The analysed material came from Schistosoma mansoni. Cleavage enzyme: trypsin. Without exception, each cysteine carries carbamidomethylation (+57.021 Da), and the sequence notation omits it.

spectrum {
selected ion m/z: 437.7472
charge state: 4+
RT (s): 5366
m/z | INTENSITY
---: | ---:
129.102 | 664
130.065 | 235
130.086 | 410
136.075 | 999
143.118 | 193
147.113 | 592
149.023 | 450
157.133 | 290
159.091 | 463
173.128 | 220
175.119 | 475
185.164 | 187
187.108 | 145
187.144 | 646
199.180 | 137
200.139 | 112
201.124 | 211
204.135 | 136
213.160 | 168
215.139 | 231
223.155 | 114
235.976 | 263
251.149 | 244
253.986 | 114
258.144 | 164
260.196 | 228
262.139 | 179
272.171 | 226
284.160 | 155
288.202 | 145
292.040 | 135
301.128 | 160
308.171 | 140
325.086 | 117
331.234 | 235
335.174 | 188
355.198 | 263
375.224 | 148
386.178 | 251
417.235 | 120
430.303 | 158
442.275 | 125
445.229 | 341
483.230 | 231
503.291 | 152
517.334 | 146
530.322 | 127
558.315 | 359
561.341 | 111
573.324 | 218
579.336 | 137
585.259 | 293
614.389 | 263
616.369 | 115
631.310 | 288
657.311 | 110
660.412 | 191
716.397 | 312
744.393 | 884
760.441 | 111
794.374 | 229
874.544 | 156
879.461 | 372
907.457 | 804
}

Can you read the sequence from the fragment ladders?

From precursor m/z 437.7472 and charge 4+, the neutral mass comes to 1746.960 Da.

y series read C-terminus first; origin at water plus a proton (19.018):
y1 147.113: +128.095 = K
y2 260.196: +113.083 = L/I
y3 331.234: +71.038 = A
y4 430.303: +99.069 = V
y5 517.334: +87.031 = S
y6 614.389: +97.055 = P
Going from the last y ion to the whole peptide (MH+): 1133.58 = a stretch that the mass alone does not identify

Start at 1.007 (a proton) and follow the b series from the N-terminus:
b2 251.149: +250.142 = a gap that fits H + L/I (order open)
b3 308.171: +57.022 = G
b4 445.229: +137.058 = H
b5 558.315: +113.086 = L/I
b6 744.393: +186.078 = W
b7 907.457: +163.064 = Y

Given the precursor mass, the b ion at 907.457 and the y ion at 614.389 break bonds that are 227.13 apart: a gap that fits A + R, or L/I + N, or Q + V (order open)

Reading, N- to C-terminus: <250.142>GHLWY<227.13>PSVALK (unresolved stretches are given as masses). Each L may be isoleucine.

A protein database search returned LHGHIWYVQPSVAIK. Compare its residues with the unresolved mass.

250.142 = LH (calculated 250.143)
227.13 = VQ (calculated 227.127)
Calculated mass 1746.957 Da; observed 1746.960 Da.

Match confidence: 99%
Assigned peaks:
- 129.102: y1-18
- 130.086: y1-17
- 136.075: Y immonium
- 147.113: y1
- 159.091: W immonium
- 223.155: a2
- 251.149: b2
- 258.144: int. SVA
- 260.196: y2
- 284.160: int. PSV
- 308.171: b3
- 331.234: y3
- 355.198: int. PSVA
- 417.235: a4
- 430.303: y4
- 445.229: b4
- 517.334: y5
- 530.322: a5
- 558.315: b5
- 614.389: y6
- 716.397: a6
- 744.393: b6
- 879.461: a7
- 907.457: b7